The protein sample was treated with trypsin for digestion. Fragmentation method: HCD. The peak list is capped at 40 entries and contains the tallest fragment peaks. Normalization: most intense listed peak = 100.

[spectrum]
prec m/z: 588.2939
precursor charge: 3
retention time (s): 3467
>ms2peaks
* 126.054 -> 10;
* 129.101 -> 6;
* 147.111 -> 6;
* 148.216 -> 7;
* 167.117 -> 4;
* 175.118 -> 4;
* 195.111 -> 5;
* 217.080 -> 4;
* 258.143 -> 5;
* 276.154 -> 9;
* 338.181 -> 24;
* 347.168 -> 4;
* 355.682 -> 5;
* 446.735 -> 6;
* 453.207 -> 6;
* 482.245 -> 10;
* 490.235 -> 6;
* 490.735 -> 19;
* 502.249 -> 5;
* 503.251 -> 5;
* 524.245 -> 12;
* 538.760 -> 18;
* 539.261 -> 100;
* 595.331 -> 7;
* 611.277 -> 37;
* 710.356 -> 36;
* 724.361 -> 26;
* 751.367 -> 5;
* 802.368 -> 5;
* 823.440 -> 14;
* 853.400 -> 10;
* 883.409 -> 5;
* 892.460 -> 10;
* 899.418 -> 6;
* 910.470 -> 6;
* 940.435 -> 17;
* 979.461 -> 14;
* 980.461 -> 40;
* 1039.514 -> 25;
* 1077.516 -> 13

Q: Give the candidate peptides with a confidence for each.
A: {"RNPNIDLSELSADYR": "99%"}

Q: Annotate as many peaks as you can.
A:
y1	175.118
internal SE	217.080
y2	338.181
b6-NH3^2	347.168
b6^2	355.682
b8-H2O^2	446.735
y3	453.207
b4	482.245
y4	524.245
b5	595.331
y5	611.277
b6	710.356
y6	724.361
b7	823.440
y7	853.400
b8-H2O	892.460
b8	910.470
y8	940.435
b9	1039.514